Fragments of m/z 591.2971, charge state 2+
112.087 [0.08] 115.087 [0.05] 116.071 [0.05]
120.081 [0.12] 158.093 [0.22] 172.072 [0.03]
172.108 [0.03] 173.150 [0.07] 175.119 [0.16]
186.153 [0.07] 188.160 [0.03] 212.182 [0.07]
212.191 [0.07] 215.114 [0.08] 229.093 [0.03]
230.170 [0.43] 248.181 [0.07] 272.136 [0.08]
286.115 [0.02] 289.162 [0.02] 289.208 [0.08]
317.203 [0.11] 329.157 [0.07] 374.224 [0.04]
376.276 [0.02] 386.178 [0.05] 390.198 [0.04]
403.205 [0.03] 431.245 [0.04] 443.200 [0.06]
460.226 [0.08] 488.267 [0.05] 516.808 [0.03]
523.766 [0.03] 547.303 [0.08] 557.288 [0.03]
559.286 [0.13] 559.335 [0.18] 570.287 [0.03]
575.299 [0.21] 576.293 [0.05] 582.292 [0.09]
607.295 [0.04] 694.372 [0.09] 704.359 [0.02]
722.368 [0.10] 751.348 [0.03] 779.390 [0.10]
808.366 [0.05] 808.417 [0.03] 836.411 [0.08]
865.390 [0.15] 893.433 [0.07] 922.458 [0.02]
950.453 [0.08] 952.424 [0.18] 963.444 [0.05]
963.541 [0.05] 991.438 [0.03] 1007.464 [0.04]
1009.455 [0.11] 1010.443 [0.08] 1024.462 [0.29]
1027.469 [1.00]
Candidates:
1. [+229.1629]-SGGGSFGGGGGR: 0.99
Modified residues: a TMT 6/10/11-plex tag on the N-terminus; Calculated monoisotopic mass: 1180.5788 Da; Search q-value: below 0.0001
Annotated peaks: imm R-NH3 (112.087); imm F (120.081); y1-NH3 (158.093); int GGG (172.072); y1 (175.119); y2-NH3 (215.114); int GGGG (229.093); intact tag (230.170); y3-NH3 (272.136); y3 (289.162); a1 (289.208); b1 (317.203); y4-NH3 (329.157); b2 (374.224); y5-NH3 (386.178); y5 (403.205); b3 (431.245); y6-NH3 (443.200); y6 (460.226); b4 (488.267); a5 (547.303); b5-H2O (557.288); b5 (575.299); parent-H2O^2 (582.292); y7 (607.295); a6 (694.372); b6-H2O (704.359); b6 (722.368); y9 (751.348); b7 (779.390); y10 (808.366); a8 (808.417); b8 (836.411); y11 (865.390); b9 (893.433); a10 (922.458); b10 (950.453)

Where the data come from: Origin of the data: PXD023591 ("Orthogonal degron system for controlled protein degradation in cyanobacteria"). Derived from Synechococcus elongatus PCC 7942 = FACHB-805. The study installs and optimizes an orthogonal degron system for inducible, controlled protein degradation in the cyanobacterium Synechococcus elongatus PCC 7942. Proteome-wide effects were assessed by TMT-labelled quantitative proteomics comparing uninduced cultures with cultures induced for 2 h and 4 h, three replicates each, all multiplexed in one run. Recorded for this sample: strain: PCC 7942; method: TMT labelling, nanoLC-MS/MS Q Exactive HF-X, HCD DDA; mixed conditions: uninduced, 2 h induced, 4 h induced degron system (3 replicates each). Protease: trypsin.